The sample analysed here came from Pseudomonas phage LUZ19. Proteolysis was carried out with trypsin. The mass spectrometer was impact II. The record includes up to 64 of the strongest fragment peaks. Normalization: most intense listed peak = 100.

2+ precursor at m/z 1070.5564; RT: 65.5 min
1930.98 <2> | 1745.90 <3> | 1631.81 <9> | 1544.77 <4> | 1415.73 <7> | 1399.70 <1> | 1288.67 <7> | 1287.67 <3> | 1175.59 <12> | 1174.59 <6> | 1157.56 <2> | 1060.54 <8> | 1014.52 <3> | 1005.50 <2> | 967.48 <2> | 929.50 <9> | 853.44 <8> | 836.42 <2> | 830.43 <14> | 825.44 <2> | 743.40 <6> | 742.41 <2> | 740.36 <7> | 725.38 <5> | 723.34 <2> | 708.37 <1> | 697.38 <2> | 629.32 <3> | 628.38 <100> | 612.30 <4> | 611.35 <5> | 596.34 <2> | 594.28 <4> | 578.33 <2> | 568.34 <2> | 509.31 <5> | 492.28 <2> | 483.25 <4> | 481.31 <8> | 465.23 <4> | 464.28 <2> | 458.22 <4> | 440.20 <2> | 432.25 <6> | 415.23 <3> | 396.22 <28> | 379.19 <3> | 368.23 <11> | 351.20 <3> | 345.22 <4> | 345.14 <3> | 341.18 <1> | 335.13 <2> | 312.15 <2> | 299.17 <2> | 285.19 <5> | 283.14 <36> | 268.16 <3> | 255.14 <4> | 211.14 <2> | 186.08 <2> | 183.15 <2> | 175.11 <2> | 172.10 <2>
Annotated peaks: 628.38 y6; 396.22 b4; 830.43 y8; 368.23 a4; 1631.81 y15; 929.50 y9; 1060.54 y10; 481.31 a5; 853.44 b8; 1415.73 y13; 1174.59 y11; 432.25 y4; 743.40 y7; 611.35 y6-17; 509.31 b5; 725.38 b7; 612.30 int PGQLSE; 483.25 int PGQLS; 1544.77 y14; 458.22 int QLSE; 345.22 y3; 345.14 int SEQ; 379.19 b4-17; 268.16 b3; 415.23 y4-17; 1287.67 y12; 211.14 b2; 836.42 b8-17; 1005.50 y19-17^2; 825.44 a8; 568.34 a6; 1157.56 y11-17; 578.33 b6-18; 492.28 b5-17; 312.15 int DPV; 596.34 b6; 708.37 y13^2
Match: LPGQLSEQINMVSDPVSGLR
Certainty: almost certain, 99%
Alternative assignments: n/a
Molecular formula: C91H154N26O31S | Calculated mass: 2139.0994 Da | Precursor error: -0.5 ppm | Matched intensity: 71% | Cleavages seen: 15 of 19 | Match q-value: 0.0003 | From protein: Tail tubular protein B (gp34, A9J7C0) | Order not shown by the fragments: L1-P2, P15-V16, G18-R20